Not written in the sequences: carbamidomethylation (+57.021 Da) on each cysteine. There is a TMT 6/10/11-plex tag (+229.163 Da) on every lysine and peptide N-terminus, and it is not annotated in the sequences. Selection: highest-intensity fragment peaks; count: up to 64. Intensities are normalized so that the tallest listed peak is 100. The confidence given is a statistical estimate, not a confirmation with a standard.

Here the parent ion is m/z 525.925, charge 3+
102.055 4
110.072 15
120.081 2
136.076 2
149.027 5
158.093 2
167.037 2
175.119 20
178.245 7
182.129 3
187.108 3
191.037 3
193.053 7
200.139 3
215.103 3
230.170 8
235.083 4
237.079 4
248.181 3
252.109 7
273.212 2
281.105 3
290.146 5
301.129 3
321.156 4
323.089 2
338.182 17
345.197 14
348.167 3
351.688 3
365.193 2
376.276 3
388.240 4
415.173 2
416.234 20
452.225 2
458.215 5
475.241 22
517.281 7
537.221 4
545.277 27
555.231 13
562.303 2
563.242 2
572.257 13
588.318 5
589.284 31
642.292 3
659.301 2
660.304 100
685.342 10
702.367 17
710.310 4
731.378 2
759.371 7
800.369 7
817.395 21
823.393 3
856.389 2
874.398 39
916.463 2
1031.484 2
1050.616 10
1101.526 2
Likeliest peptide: DAEDVDLNHYR
Confidence in the match: high
Mods: only the fixed ones; Chemical formula: C64[13C]4H103N18[15N]O24; Theoretical neutral mass: 1574.7528 Da; Share of listed intensity explained: 81%; Source protein: Protein phosphatase 1 regulatory subunit 7 (PPP1R7, Q15435); Protein positions: 77-87; Neutral mass: 1574.753 Da; Order not fixed by the main ion series: none
Ion assignments: {"immonium E": 102.06, "immonium H": 110.07, "immonium Y": 136.08, "y1-NH3": 158.09, "y1": 175.12, "int. DV-CO": 187.11, "int. DV": 215.10, "tag ion": 230.17, "int. NH": 252.11, "int. HY": 301.13, "y2-NH3": 321.16, "y2": 338.18, "b1": 345.20, "y5++": 351.69, "int. LNH": 365.19, "a2": 388.24, "int. NHY": 415.17, "b2": 416.23, "y3-NH3": 458.22, "y3": 475.24, "a3": 517.28, "b3": 545.28, "y4-NH3": 572.26, "y4": 589.28, "b4-H2O": 642.29, "b4": 660.30, "y5-NH3": 685.34, "y5": 702.37, "a5": 731.38, "b5": 759.37, "y6-NH3": 800.37, "y6": 817.40, "b6-H2O": 856.39, "b6": 874.40, "y7": 916.46, "y8": 1031.48, "b8": 1101.53}

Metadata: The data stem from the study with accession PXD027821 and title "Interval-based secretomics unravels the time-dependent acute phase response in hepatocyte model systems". Organism(s): Homo sapiens. Sample details: material: secretome (cell culture supernatant). Enzyme used for proteolysis: trypsin. The instrument used was Q Exactive.